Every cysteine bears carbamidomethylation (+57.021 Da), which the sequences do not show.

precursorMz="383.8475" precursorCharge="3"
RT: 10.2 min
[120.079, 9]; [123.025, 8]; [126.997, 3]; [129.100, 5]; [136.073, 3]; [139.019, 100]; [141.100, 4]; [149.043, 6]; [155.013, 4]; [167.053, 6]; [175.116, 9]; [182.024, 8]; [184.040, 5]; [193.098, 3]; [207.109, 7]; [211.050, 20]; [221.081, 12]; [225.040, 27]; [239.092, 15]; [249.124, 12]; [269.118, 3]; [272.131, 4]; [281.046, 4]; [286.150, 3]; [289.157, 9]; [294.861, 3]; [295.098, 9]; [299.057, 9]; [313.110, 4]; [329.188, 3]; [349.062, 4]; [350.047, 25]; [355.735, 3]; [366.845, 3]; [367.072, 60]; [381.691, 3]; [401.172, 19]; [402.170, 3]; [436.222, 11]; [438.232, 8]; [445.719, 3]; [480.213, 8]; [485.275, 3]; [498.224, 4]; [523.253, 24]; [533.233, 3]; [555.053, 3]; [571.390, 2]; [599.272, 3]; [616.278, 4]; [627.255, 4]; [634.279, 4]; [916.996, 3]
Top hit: ERDPESFNR, confident
Calculated monoisotopic mass: 1148.5210 Da | Precursor mass error: -0.3 ppm | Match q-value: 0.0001 | Observed mass: 1148.521 Da
Fragment annotation: 120.08 -> imm. F, 175.12 -> y1, 269.12 -> b2-NH3, 272.13 -> y2-NH3, 286.15 -> b2, 289.16 -> y2, 401.17 -> b3, 436.22 -> y3, 480.21 -> b4-H2O, 498.22 -> b4, 523.25 -> y4, 634.28 -> y5-H2O

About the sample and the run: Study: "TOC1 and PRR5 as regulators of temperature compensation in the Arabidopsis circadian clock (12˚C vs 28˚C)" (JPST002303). The sample was sourced from Arabidopsis thaliana. The protease used was trypsin. Recorded with HCD fragmentation (instrument: Orbitrap Exploris 480).